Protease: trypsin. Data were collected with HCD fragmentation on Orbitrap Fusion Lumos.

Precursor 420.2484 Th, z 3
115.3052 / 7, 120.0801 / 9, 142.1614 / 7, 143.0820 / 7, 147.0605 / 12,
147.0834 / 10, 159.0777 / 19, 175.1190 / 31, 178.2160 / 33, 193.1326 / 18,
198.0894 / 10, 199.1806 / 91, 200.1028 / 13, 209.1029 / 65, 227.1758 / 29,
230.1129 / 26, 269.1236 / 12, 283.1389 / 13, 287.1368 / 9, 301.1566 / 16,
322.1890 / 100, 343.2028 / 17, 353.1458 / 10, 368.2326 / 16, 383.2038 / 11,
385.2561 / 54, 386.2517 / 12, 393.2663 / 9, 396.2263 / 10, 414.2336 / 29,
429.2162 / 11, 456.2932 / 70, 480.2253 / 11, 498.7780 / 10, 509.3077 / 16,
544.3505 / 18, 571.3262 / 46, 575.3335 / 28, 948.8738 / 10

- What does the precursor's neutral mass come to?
  M = (m/z − 1.00728) × 3 = 1257.723 Da.

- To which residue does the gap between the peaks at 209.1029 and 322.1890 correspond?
  Difference 113.0861, in line with leucine or isoleucine (L/I) (residue mass 113.0841).

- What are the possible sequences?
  {"AHIVPGLDAPLR": "99%"}

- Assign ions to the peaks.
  [(175.1190, "y1"), (193.1326, "y3 2+"), (209.1029, "b2"), (322.1890, "b3"), (368.2326, "y3-NH3"), (385.2561, "y3"), (456.2932, "y4"), (571.3262, "y5"), (575.3335, "b6")]